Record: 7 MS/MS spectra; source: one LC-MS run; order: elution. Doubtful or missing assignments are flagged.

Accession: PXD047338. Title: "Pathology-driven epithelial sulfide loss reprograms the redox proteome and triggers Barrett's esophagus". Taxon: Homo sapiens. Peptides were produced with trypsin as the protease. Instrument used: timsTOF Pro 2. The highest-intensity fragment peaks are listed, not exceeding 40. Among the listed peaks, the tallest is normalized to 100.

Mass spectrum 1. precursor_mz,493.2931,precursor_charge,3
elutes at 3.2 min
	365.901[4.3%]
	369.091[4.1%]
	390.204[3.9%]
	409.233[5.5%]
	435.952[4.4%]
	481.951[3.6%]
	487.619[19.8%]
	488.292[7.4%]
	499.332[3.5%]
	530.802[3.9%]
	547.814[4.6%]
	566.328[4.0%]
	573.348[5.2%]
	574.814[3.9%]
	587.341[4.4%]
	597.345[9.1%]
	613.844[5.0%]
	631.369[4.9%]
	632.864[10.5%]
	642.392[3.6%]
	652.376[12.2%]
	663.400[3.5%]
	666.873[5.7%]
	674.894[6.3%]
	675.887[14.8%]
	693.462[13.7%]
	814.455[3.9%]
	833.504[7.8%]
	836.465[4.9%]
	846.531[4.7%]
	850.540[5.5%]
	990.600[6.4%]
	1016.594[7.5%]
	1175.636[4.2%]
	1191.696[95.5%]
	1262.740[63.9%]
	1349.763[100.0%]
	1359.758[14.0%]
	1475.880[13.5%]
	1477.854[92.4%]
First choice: unknown
Neutral mass: 1476.857 Da

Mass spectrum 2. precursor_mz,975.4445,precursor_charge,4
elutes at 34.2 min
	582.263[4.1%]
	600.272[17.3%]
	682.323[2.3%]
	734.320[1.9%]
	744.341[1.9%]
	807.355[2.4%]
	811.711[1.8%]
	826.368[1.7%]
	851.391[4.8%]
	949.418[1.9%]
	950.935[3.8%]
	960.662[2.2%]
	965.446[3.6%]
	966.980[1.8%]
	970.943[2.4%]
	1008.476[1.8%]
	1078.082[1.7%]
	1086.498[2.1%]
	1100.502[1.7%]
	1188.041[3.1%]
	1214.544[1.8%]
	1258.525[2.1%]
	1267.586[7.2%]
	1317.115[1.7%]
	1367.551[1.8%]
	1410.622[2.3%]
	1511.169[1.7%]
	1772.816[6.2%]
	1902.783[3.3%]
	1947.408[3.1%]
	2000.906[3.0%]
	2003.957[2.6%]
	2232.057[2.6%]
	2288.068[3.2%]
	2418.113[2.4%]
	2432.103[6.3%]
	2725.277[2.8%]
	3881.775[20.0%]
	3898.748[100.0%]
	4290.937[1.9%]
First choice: EQDRAHQTGE[+14.0157]TVTGSGTQTQAGATQTVEQDSSHQTGR, probability 25%
Neutral mass: 3897.749 Da
Ion assignments:
  851.39 y16++
  1772.82 y17
  950.94 y18++
  744.34 y21+++
  2288.07 y22
  1188.04 y23++
  2432.10 y24
  1100.50 y32+++
  1214.54 y35+++
  600.27 b5
  1267.59 b11
  949.42 b18++
  582.26 b5-H2O
  826.37 b16-NH3++
  970.94 p-H2O++++
  3898.75 p

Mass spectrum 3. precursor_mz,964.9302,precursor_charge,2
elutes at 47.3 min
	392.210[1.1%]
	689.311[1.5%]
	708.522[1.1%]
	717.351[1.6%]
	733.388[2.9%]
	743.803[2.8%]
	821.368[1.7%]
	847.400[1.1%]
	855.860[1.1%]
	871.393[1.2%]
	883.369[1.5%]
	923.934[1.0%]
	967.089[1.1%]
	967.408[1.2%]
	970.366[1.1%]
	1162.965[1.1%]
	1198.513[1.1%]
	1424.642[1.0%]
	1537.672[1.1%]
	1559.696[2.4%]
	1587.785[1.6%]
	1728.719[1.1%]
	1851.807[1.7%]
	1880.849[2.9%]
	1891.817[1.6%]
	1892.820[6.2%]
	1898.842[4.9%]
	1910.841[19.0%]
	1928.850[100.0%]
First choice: SLLEGQEDHYNNLSASK + an aluminium ion in place of three protons (+23.958 Da) (site open), probability 40%
Neutral mass: 1927.846 Da
Ion assignments:
  392.21 y4
  733.39 y7
  1728.72 y15
  1537.67 b13
  855.86 y15-H2O++
  883.37 b16-NH3++
  1928.85 p

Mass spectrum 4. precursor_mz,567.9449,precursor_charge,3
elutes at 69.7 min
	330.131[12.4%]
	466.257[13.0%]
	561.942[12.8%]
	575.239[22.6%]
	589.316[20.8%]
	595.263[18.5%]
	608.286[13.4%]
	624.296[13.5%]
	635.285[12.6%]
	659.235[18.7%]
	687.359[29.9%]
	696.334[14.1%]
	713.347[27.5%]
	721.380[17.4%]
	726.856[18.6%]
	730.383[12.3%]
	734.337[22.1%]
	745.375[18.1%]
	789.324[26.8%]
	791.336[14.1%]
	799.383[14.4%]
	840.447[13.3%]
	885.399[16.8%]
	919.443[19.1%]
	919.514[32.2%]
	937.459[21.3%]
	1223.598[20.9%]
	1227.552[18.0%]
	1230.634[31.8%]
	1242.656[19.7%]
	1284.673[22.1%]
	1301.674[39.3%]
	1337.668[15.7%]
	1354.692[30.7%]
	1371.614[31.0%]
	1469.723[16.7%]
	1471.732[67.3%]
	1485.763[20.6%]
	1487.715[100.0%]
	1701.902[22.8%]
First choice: DVDAAYLNKVELEAK, carrying an aluminium ion in place of three protons (+23.958 Da) at an undetermined site, probability 40%
Neutral mass: 1700.813 Da
Ion assignments:
  840.45 y7
  1230.63 y10
  1301.67 y11
  330.13 b3
  595.26 y5-H2O
  937.46 y8-NH3
  1354.69 y12-H2O
  1469.72 y13-H2O
  734.34 b13-NH3++
  561.94 p-H2O+++

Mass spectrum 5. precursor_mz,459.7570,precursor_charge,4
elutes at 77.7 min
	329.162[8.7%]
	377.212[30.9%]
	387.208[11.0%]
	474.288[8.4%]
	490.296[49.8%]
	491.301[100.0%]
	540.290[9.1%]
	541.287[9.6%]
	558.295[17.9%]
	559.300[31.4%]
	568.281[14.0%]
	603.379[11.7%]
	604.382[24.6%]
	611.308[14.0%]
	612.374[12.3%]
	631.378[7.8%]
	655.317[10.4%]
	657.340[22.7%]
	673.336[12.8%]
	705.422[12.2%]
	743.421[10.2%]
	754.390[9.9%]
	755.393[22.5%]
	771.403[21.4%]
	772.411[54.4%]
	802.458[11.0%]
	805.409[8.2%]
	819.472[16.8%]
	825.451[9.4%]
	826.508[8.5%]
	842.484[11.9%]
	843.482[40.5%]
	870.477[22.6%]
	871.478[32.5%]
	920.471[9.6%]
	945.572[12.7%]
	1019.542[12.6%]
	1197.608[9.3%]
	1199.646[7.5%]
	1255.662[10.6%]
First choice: RKGTDVNVFNTILTTR via the M+1 peak, probability 75%; else RKGTDVNVFN[+0.9840]TILTTR, probability 10%
Neutral mass: 1834.999 Da (M+1 peak)
Ion assignments for the first candidate:
  377.21 y3
  490.30 y4
  603.38 y5
  558.30 b5
  771.40 b7
  870.48 b8
  540.29 b5-H2O
  842.48 a8
  559.30 b5 M+1
  604.38 y5 M+1
  772.41 b7 M+1
  843.48 a8 M+1
  871.48 b8 M+1

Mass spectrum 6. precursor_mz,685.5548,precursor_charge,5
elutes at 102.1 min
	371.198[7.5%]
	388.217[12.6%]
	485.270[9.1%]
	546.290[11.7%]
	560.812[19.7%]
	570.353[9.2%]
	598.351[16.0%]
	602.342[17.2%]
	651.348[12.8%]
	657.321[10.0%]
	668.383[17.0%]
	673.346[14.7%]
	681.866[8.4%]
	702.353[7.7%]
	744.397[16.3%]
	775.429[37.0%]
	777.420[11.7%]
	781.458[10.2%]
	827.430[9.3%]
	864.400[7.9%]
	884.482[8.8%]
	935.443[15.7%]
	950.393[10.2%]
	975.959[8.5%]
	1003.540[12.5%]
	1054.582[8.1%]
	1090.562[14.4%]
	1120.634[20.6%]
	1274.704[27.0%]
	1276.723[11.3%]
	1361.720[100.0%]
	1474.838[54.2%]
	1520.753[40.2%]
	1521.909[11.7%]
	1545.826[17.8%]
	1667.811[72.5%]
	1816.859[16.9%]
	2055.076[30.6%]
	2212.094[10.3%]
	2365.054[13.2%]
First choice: no confident match
Neutral mass: 3422.738 Da

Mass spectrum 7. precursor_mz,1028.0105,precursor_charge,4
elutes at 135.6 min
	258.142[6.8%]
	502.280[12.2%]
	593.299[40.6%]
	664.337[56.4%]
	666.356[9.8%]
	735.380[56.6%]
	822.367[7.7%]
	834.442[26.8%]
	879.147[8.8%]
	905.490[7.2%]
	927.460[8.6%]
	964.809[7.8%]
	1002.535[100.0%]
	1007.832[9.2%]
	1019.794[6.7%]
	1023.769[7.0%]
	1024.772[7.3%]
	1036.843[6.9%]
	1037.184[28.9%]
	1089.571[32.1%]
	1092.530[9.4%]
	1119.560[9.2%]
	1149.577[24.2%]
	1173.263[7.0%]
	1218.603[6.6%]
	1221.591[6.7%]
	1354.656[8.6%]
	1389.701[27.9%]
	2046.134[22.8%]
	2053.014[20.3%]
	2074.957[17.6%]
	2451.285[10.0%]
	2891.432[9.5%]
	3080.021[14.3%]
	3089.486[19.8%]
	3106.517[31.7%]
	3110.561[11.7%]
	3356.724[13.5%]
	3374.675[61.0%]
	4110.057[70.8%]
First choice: no confident match
Neutral mass: 4108.013 Da